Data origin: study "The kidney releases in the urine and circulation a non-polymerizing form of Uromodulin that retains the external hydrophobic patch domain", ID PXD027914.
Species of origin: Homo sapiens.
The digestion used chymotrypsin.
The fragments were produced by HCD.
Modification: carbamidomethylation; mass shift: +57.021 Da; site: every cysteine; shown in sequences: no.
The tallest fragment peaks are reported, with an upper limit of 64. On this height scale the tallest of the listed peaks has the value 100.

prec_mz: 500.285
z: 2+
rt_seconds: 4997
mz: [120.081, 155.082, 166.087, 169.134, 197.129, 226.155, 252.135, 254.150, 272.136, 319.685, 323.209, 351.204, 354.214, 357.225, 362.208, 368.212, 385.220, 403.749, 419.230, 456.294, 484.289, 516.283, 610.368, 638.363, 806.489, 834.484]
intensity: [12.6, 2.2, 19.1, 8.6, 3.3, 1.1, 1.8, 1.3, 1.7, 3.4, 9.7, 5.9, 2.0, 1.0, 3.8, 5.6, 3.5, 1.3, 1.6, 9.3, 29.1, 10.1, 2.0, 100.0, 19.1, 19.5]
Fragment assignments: 166.087 -> y1; 362.208 -> y3; 419.230 -> y4; 516.283 -> y5; 272.136 -> b2; 385.220 -> b3; 484.289 -> b4; 638.363 -> b6; 319.685 -> b6 2+; 368.212 -> b7 2+; 834.484 -> b8; 357.225 -> a3; 456.294 -> a4; 610.368 -> a6; 806.489 -> a8; 155.082 -> int(PG); 169.134 -> int(VP-CO); 197.129 -> int(VP); 252.135 -> int(PGP); 254.150 -> int(VPG); 351.204 -> int(VPGP); 120.081 -> imm F
Match: DRLVPGPVF (confident, 99%)
Modifications: none
Chemical formula: C47H74N12O12
Cleavages seen: 7 of 8
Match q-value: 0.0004
Protein's organism: Homo sapiens
Peptide ends: one end was not made by the enzyme
Stretches of unproven order: D1-R2